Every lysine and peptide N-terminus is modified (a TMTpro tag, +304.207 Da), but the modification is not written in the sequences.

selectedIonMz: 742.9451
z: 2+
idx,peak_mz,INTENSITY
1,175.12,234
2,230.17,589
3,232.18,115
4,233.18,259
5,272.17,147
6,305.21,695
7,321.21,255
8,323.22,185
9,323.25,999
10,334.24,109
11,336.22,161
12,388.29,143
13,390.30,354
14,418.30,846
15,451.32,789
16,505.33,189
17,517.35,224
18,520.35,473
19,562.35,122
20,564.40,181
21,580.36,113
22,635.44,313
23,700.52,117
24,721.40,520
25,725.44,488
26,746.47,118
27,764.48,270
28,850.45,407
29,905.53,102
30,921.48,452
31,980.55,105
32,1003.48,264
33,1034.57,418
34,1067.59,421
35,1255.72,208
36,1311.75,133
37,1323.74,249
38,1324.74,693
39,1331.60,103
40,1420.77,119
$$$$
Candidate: ISTDEALK, probability 99%
Chemical formula: C53[13C]14H115N11[15N]4O21
Calculated monoisotopic mass: 1483.8743 Da
Share of listed intensity explained: 48%
Source protein: Peroxisomal bifunctional enzyme (Ehhadh, Q9DBM2)
Protein positions: 156-163
Cleavage: one end was not made by the enzyme
Matched peaks:
whole tag: 305.21
a1: 390.30
b1: 418.30
y1: 451.32
b2: 505.33
y2: 564.40
y3: 635.44
b4: 721.40
y4-H2O: 746.47
y4: 764.48
b5: 850.45
b6: 921.48
y6: 980.55
b7: 1034.57
y7: 1067.59

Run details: The sample was prepared from Mus musculus. Digest: trypsin. The peptides were measured on Orbitrap Fusion Lumos.